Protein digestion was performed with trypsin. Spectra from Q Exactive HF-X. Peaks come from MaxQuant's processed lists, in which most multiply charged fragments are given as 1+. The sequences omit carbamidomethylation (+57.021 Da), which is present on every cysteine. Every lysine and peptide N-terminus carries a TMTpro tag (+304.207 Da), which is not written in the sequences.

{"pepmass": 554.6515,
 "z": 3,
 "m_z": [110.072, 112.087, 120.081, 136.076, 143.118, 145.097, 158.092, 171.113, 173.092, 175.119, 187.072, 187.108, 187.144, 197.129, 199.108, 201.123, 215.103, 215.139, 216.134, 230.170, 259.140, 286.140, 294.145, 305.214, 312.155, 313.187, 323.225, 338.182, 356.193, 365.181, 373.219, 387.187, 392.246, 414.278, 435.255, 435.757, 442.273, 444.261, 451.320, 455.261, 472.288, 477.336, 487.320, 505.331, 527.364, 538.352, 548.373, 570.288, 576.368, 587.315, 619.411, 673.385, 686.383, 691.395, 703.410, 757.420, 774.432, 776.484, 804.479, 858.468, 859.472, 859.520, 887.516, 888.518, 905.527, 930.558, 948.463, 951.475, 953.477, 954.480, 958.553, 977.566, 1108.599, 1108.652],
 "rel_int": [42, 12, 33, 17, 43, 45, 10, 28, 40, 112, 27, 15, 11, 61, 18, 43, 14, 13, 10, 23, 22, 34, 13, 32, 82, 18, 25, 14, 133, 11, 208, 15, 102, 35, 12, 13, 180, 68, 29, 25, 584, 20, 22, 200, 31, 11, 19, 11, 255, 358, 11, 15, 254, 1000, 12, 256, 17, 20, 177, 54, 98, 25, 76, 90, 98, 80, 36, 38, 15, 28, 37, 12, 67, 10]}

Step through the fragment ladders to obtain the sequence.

Precursor: m/z 554.6515; charge: 3+; neutral mass: 1660.933 Da.

y series, reading in from the C-terminus, initial value water plus a proton (19.018):
y1 175.119: +156.101 = R
y3 373.219: +198.100 = a gap that fits P + T (order open)
y4 472.288: +99.069 = V
y5 587.315: +115.027 = D
y6 686.383: +99.068 = V
y7 757.420: +71.037 = A
y8 858.468: +101.048 = T
From the last y ion to the whole peptide (MH+): 803.47 = a gap (residues unknown)

Beginning at a proton (1.007), read the b ions from the N-terminus:
b1 392.246: +391.239 = S with the terminal +304.21
b2 505.331: +113.085 = L/I
b3 576.368: +71.037 = A
b4 691.395: +115.027 = D
b5 804.479: +113.084 = L/I
b6 905.527: +101.048 = T

Combined: SLADLTAVDV<198.100>R. These steps give only the mass of each gap. Any L could be I.

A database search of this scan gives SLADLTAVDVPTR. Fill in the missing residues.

PT weighs 198.100, for the gap of 198.100.
The peptide's calculated mass is 1660.932 Da.

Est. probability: 99%
Identified fragments: 175.119 y1; 373.219 y3; 472.288 y4; 587.315 y5; 686.383 y6; 757.420 y7; 858.468 y8; 392.246 b1; 505.331 b2; 576.368 b3; 691.395 b4; 804.479 b5; 905.527 b6; 158.092 y1-NH3; 259.140 y2-NH3; 356.193 y3-NH3; 455.261 y4-NH3; 570.288 y5-NH3; 487.320 b2-H2O; 673.385 b4-H2O; 887.516 b6-H2O; 958.553 b7-H2O; 477.336 a2; 548.373 a3; 776.484 a5; 143.118 AV-CO internal; 145.097 TA-CO internal; 171.113 AV internal; 173.092 TA internal; 187.072 AD internal; 187.108 VD-CO internal; 187.144 LT-CO internal; 197.129 VP internal; 199.108 PT internal; 215.103 VD internal; 215.139 LT internal; 286.140 AVD internal; 312.155 DVP internal; 387.187 TAVD internal; 112.087 immonium R-NH3; 305.214 intact tag